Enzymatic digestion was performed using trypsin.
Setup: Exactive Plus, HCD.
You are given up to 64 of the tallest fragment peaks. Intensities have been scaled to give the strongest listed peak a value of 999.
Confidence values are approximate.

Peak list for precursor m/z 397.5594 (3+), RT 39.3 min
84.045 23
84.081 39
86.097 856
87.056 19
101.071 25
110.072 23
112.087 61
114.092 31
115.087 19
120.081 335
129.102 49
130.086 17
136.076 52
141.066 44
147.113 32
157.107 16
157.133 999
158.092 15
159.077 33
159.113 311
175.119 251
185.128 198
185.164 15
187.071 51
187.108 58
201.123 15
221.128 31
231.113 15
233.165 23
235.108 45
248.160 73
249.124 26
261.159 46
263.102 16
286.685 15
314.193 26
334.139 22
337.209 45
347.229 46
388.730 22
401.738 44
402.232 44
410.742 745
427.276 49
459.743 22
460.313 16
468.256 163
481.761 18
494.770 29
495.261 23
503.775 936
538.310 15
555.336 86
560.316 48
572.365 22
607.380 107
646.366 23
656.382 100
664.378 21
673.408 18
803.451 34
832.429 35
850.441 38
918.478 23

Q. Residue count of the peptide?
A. Peptide length = 10 residues.

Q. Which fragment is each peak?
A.
175.12: y1 +R
572.37: y4 +QIR
286.69: y4++
673.41: y5 +T
337.21: y5++
410.74: y6++ +F
468.26: y7++ +D
503.78: y8++ +A
560.32: y9++ +I
185.13: b2 +AI
157.11: y1-H2O
158.09: y1-NH3
314.19: y2-NH3
427.28: y3-NH3
555.34: y4-NH3
656.38: y5-NH3
803.45: y6-NH3
401.74: y6-H2O++
402.23: y6-NH3++
918.48: y7-NH3
459.74: y7-NH3++
494.77: y8-H2O++
495.26: y8-NH3++
157.13: a2
159.08: internal AD-CO
187.07: internal AD
221.13: internal FT-CO
231.11: internal FT-H2O
235.11: internal DF-CO
249.12: internal FT
263.10: internal DF
334.14: internal ADF
84.05: imm Q-NH3
86.10: imm L/I
101.07: imm Q
112.09: imm R-NH3
120.08: imm F

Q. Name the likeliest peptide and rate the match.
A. AIADFTQIRR
Reliability: near certain

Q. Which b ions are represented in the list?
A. b2.

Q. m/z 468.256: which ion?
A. m/z 468.256 is labelled y7++, which refers to the last 7 residues (DFTQIRR), charge 2+.

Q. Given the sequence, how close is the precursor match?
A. The deviation from the calculated m/z of 397.5595 is -0.3 ppm.

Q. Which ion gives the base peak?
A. Peak m/z 157.133 -> a2: the first 2 residues (AI), charge 1+, minus CO.